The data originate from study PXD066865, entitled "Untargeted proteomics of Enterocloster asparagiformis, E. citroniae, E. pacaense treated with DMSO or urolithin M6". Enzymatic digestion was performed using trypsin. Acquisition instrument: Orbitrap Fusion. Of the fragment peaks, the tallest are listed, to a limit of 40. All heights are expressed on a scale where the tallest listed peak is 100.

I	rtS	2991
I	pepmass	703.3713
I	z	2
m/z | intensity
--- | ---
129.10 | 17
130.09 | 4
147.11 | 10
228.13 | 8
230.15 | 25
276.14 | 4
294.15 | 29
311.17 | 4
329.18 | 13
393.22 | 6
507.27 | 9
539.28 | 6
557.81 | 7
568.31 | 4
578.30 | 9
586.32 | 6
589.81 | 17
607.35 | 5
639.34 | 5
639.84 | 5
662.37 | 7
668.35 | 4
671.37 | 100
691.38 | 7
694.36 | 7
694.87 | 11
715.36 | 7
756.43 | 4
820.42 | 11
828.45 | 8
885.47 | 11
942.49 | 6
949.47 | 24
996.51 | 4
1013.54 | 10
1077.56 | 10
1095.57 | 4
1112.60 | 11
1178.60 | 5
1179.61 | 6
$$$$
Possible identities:
* AGVTKEEINAVM[+15.9949]K [very high, 99%]
Elemental formula: C59H104N16O21S
Theoretical neutral mass: 1404.7283 Da
Mass error: -0.2 ppm
Cleavages seen: 11 of 12
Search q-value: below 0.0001
Taxon: [Clostridium] asparagiforme
Measured neutral mass: 1404.728 Da
Order not fixed by the main ion series: A1-G2
Fragment matches: {"671.37": "p-CH4SO++", "294.15": "y_2+", "230.15": "y_2-CH4SO+", "949.47": "y_8+", "589.81": "y_10++", "129.10": "y_1-H2O+", "329.18": "b_4+", "1112.60": "b_11+", "885.47": "y_8-CH4SO+", "694.87": "p-NH3++", "820.42": "y_7+", "1077.56": "y_9+", "147.11": "y_1+", "507.27": "b_10++", "578.30": "y_5+", "228.13": "b_3+", "828.45": "b_8+", "694.36": "p-H2O++", "691.38": "y_6+", "557.81": "y_10-CH4SO++", "715.36": "b_7+", "586.32": "b_6+", "393.22": "y_3+", "539.28": "y_9++", "942.49": "b_9+", "639.84": "y_11++ 13C", "639.34": "y_11++", "1178.60": "y_10+", "1095.57": "b_11-NH3+", "756.43": "y_7-CH4SO+", "568.31": "b_6-H2O+", "130.09": "y_1-NH3+", "311.17": "b_4-H2O+", "276.14": "y_2-H2O+"}